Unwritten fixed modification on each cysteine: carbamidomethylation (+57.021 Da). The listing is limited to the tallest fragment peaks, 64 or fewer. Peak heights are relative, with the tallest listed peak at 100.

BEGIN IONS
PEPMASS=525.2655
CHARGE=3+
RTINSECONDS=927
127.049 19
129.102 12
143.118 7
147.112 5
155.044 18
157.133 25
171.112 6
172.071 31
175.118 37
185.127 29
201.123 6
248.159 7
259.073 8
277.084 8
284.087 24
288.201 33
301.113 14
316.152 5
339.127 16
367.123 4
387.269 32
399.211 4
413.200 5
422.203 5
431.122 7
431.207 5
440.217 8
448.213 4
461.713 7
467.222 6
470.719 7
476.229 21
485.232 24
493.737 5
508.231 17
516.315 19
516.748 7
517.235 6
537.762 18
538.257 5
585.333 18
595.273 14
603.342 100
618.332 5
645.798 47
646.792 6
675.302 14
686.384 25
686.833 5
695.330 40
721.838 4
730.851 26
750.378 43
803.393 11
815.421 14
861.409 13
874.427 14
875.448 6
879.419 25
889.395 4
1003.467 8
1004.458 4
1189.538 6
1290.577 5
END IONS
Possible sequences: {"IAVTDAEAKEQNER": "99%"}
Chemical formula: C64H108N20O26
Error: +0.2 ppm
Backbone bonds with an ion: 10 of 13
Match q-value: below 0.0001
Taxon: Caenorhabditis elegans
Neutral mass: 1572.775 Da
Residues the ladder does not order: E10-E13
Annotation: y1 at 175.12 | y5 at 675.30 | y6 at 803.39 | y7 at 874.43 | y8 at 1003.47 | y9++ at 537.76 | y10 at 1189.54 | y10++ at 595.27 | y11 at 1290.58 | y11++ at 645.80 | y12++ at 695.33 | y13++ at 730.85 | b2 at 185.13 | y8-NH3++ at 493.74 | y13-H2O++ at 721.84 | a2 at 157.13

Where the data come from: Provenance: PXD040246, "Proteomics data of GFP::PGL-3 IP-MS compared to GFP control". Taxonomy: Caenorhabditis elegans. Sample conditions: material: embryos; treatment: heat stress (26 °C); extract: GFP-Trap immunoprecipitation. Protein digestion was performed with trypsin. Fragment spectra were generated by HCD and measured on Orbitrap Exploris 480.